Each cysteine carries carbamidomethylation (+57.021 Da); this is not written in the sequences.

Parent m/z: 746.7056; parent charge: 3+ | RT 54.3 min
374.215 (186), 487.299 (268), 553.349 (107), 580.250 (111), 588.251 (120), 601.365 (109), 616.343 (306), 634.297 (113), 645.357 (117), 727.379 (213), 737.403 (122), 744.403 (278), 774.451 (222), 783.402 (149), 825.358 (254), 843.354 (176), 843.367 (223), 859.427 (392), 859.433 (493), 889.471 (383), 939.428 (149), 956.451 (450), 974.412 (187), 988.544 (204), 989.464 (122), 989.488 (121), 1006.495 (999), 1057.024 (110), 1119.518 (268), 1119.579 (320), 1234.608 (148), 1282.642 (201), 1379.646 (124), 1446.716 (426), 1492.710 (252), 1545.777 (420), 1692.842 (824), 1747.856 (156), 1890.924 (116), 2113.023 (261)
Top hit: MVNENPSALYLFDQELAQR (0.99)
Chemical formula: C98H152N26O32S
Error: +7.3 ppm
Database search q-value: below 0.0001
Taxon: Chryseobacterium nematophagum
Precursor neutral mass: 2237.095 Da
Peak annotations: 1006.495 y8, 956.451 b9, 859.427 y7, 1119.579 y9, 616.343 y5, 744.403 y6, 487.299 y4, 1119.518 b10, 825.358 b8-H2O, 843.367 b8, 727.379 y6-NH3, 1282.642 y10, 374.215 y3, 1747.856 y15-NH3, 939.428 b9-NH3, 989.464 y8-NH3, 588.251 b5, 645.357 internal-PSALYL

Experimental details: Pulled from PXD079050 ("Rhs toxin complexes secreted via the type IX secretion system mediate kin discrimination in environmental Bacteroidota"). Sample: Chryseobacterium nematophagum. Experimental condition: material: culture supernatant (secreted proteins); time: overnight culture; extract: TCA precipitation. Digest: trypsin. Tandem mass spectra were obtained on timsTOF HT.